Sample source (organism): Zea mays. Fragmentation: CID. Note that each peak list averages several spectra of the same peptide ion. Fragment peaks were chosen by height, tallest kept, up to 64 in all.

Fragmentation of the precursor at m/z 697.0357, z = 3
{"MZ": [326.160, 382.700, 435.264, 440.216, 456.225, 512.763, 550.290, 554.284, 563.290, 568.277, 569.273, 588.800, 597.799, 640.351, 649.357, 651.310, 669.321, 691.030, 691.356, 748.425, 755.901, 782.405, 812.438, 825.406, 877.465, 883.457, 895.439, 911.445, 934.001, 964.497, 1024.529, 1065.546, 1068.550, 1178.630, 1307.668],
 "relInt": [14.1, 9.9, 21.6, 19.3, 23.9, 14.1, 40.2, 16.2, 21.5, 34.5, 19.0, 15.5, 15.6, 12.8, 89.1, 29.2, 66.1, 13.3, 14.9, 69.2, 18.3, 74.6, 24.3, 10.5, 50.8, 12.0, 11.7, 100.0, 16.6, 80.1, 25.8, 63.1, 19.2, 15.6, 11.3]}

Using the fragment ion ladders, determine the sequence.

The precursor is at m/z 697.0357, its charge is 3+, and its neutral mass is 2088.085 Da.

The y-ion series, read from the C-terminus, with a start of 19.018 (water plus a proton):
y ion 435.264: +416.246 = residues not identified by this step
y ion 550.290: +115.026 = D
y ion 649.357: +99.067 = V
y ion 748.425: +99.068 = V
y ion 877.465: +129.040 = E
y ion 964.497: +87.032 = S
y ion 1065.546: +101.049 = T
y ion 1178.630: +113.084 = L/I
y ion 1307.668: +129.038 = E
What is left from the last y ion to MH+: 781.42 = residues not identified by this step

b series | from N-terminus | start H+ (1.007):
b ion 440.216: +439.209 = residues not identified by this step
b ion 568.277: +128.061 = Q
b ion 669.321: +101.044 = T
b ion 782.405: +113.084 = L/I
b ion 911.445: +129.040 = E
b ion 1024.529: +113.084 = L/I

So far the sequence reads (439.209 Da)QTLELTSEVVD(416.246 Da), with masses in place of the unread parts. L is written for L/I.

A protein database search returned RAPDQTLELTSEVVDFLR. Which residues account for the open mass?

- RAPD: calculated 439.218, observed 439.209
- FLR: calculated 416.254, observed 416.246
The whole peptide comes to 2088.085 Da, against 2088.085 measured.

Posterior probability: 0.99
Ion assignments:
326.160: b6-H2O++
382.700: b7-H2O++
435.264: y3
440.216: b4
456.225: b8++
512.763: b9++
550.290: y4
554.284: b10-H2O++
563.290: b10++
568.277: b5
569.273: b5 13C
597.799: b11-H2O++
649.357: y5
651.310: b6-H2O
669.321: b6
691.356: precursor-NH3+++
748.425: y6
782.405: b7
877.465: y7
883.457: a8
911.445: b8
964.497: y8
1024.529: b9
1065.546: y9
1178.630: y10
1307.668: y11